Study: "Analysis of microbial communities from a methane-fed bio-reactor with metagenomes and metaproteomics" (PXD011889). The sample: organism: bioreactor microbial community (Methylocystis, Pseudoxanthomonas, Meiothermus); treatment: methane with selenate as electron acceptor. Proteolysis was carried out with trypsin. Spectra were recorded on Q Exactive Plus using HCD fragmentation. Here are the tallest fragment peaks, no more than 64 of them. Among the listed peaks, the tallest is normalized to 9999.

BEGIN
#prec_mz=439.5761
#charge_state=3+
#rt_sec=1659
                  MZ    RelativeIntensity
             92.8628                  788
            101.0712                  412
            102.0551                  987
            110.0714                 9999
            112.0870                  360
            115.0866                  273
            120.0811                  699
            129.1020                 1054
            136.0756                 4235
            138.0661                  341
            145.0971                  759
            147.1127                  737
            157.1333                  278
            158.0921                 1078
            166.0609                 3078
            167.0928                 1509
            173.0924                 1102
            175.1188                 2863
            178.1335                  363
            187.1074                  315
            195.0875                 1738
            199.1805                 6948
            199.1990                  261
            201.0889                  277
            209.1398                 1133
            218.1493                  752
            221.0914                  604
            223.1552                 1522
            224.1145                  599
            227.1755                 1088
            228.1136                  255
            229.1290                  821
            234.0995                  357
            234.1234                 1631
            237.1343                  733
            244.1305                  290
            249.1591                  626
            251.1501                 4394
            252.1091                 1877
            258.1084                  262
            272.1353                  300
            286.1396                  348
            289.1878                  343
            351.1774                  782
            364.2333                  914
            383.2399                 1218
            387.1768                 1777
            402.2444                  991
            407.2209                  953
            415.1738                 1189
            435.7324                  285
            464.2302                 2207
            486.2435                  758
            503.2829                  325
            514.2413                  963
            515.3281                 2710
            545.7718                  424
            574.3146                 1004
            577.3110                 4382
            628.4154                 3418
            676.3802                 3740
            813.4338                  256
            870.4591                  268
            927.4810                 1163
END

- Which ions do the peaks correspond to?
  175.1188 y1 +R, 464.2302 y4 +SMA, 577.3110 y5 +I, 676.3802 y6 +V, 813.4338 y7 +H, 407.2209 y7 2+, 870.4591 y8 +G, 435.7324 y8 2+, 927.4810 y9 +G, 545.7718 y10 2+ +Y, 227.1755 b2 +II, 158.0921 y1-NH3, 229.1290 y2-NH3, 199.1805 a2, 167.0928 int(GH-CO), 195.0875 int(GH), 209.1398 int(HV-CO), 221.0914 int(YG), 237.1343 int(HV), 252.1091 int(GGH), 351.1774 int(GGHV), 415.1738 int(YGGH), 110.0714 imm H, 112.0870 imm R-NH3, 136.0756 imm Y

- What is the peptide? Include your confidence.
  IIYGGHVISMAR - firm

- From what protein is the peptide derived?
  Mesaconyl-CoA hydratase (LMG27198_19960, A0A9W6GU99, Methylocystis echinoides), residues 249 to 260.